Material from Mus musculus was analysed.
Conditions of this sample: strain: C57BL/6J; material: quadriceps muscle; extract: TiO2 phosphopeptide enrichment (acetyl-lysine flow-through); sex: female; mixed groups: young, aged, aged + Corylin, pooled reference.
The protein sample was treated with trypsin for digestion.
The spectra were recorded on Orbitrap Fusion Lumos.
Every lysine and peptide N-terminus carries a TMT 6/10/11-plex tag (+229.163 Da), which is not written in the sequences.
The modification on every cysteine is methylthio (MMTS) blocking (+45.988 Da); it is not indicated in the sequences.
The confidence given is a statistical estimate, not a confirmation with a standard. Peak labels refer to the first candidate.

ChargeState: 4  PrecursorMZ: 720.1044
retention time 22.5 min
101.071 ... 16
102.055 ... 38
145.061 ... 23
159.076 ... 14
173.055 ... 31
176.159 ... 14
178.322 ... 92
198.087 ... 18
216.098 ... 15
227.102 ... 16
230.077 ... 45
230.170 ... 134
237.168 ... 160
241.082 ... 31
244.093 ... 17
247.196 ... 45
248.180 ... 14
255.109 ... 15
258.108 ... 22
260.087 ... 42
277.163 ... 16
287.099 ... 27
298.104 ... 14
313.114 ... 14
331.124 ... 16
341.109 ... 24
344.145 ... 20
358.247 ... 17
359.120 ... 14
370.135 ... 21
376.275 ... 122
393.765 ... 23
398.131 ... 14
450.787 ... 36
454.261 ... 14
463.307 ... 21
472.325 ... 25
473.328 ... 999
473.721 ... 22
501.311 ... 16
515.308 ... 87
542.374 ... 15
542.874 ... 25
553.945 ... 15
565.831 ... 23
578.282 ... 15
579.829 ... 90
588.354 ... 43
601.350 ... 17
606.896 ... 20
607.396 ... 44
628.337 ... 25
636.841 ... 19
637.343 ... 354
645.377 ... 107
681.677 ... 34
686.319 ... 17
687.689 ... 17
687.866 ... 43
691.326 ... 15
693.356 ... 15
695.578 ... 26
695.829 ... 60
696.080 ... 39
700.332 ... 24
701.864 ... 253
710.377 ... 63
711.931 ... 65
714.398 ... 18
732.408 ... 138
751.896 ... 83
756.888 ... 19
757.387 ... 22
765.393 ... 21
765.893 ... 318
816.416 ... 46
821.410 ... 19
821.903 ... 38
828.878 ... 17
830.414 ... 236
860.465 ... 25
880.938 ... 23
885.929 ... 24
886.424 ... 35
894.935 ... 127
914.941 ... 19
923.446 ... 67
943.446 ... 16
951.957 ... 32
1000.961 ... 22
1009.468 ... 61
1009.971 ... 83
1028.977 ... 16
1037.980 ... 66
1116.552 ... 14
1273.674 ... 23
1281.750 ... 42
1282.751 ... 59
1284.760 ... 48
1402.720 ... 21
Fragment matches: immonium Q 101.071; immonium E 102.055; int SG 145.061; int AS 159.076; int GD 173.055; int GAS-18 198.087; int GAS 216.098; int GGD 230.077; cleaved tag 230.170; y2(2+) 237.168; int NE 244.093; int EQ 258.108; int SGD 260.087; int GGDG 287.099; int DGAS 331.124; b2(2+) 358.247; int EGGD 359.120; y1 376.275; b3(2+) 393.765; b4(2+) 450.787; y2 473.328; b5(2+) 515.308; b6(2+) 579.829; y3 588.354; b7-18(2+) 628.337; b7(2+) 637.343; y4 645.377; b8-17(2+) 693.356; b8(2+) 701.864; y5-18 714.398; y5 732.408; b9-18(2+) 756.888; b9-18(2+) 13C 757.387; b9(2+) 765.893; b10-18(2+) 821.410; b10-17(2+) 821.903; b10(2+) 830.414; y7 860.465; b11-18(2+) 885.929; b11-17(2+) 886.424; b11(2+) 894.935; b12-17(2+) 914.941; b12(2+) 923.446; b13-17(2+) 943.446; b13(2+) 951.957; b14-17(2+) 1000.961; b14(2+) 1009.468; b14(2+) 13C 1009.971; b15-18(2+) 1028.977; b15(2+) 1037.980; b7 1273.674; b8 1402.720
Candidate peptides:
1. QKANEEDEQEEGGDGASGDPK (0.99)
Modified residues: only the fixed ones | Formula: C109[13C]12H192N29[15N]3O48 | Mass error: +0.2 ppm | Bonds covered: 19 of 20 | Taxon: Mus musculus | Measured neutral mass: 2876.388 Da | Residues whose order the peaks leave open: Q1-K2